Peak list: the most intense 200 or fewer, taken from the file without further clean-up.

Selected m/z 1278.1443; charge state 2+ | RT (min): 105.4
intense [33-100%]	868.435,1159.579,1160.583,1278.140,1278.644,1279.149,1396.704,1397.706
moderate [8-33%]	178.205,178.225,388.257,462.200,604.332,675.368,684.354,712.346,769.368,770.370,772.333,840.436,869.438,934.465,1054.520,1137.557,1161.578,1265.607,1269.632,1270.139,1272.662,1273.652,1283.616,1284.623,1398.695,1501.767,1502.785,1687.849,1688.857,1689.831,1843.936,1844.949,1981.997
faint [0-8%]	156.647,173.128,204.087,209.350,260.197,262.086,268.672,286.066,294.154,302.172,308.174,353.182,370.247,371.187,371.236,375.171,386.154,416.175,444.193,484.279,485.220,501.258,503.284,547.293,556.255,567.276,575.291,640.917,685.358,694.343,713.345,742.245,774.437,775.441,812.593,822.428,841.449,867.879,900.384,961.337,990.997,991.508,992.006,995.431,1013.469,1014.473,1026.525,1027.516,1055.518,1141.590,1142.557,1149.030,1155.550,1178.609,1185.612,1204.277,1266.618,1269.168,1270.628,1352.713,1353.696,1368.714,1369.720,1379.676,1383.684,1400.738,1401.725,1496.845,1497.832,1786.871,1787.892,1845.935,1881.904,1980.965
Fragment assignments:
260.197 → y2 +LK
388.257 → y3 +Q
503.284 → y4 +D
604.332 → y5 +T
675.368 → y6 +A
774.437 → y7 +V
934.465 → y8 +C(+57.02)
1159.579 → y10 +PQ
1272.662 → y11 +L
1501.767 → y13 +TQ
1687.849 → y14 +W
1843.936 → y16 +GV
990.997 → y17^2+ +H
302.172 → b3 +SIT
462.200 → b4 +C(+57.02)
575.291 → b5 +I
712.346 → b6 +H
769.368 → b7 +G
868.435 → b8 +V
1054.520 → b9 +W
1155.550 → b10 +T
1283.616 → b11 +Q
1396.704 → b12 +L
370.247 → y3-H2O
1142.557 → y10-NH3
1383.684 → y12-NH3
444.193 → b4-H2O
694.343 → b6-H2O
1137.557 → b10-H2O
1265.607 → b11-H2O
1379.676 → b12-NH3
173.128 → a2
547.293 → a5
684.354 → a6
840.436 → a8
1026.525 → a9
1368.714 → a12
1269.632 → prec-NH3^2+
1278.140 → prec^2+
262.086 → internal-TC(+57.02)
294.154 → internal-HGV
308.174 → internal-IHG
375.171 → internal-ITC(+57.02)
416.175 → internal-ATDQ
485.220 → internal-PQC(+57.02)V
556.255 → internal-PQC(+57.02)VA
685.358 → a6 isotope
713.345 → b6 isotope
770.370 → b7 isotope
775.441 → y7 isotope
869.438 → b8 isotope
991.508 → y17^2+ isotope
992.006 → y17^2+ 2nd isotope
1055.518 → b9 isotope
1160.583 → y10 isotope
1161.578 → y10 2nd isotope
1266.618 → b11-H2O isotope
1270.139 → prec-NH3^2+ isotope
1278.644 → prec^2+ isotope
1279.149 → prec^2+ 2nd isotope
1284.623 → b11 isotope
1369.720 → a12 isotope
1397.706 → b12 isotope
1688.857 → y14 isotope
1844.949 → y16 isotope
Peptide call: SITC(+57.02)IHGVWTQLPQC(+57.02)VATDQLK, very strong, 99%
Theoretical neutral mass: 2554.2672 Da
Precursor error: +2.7 ppm
Intensity explained: 79%
Observed mass: 2554.274 Da
Stretches of unproven order: S1-T3, P13-Q14, L21-K22

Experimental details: The sample material stems from Macaca mulatta. The enzyme used for digestion was trypsin. Acquired on Orbitrap Fusion Lumos with HCD.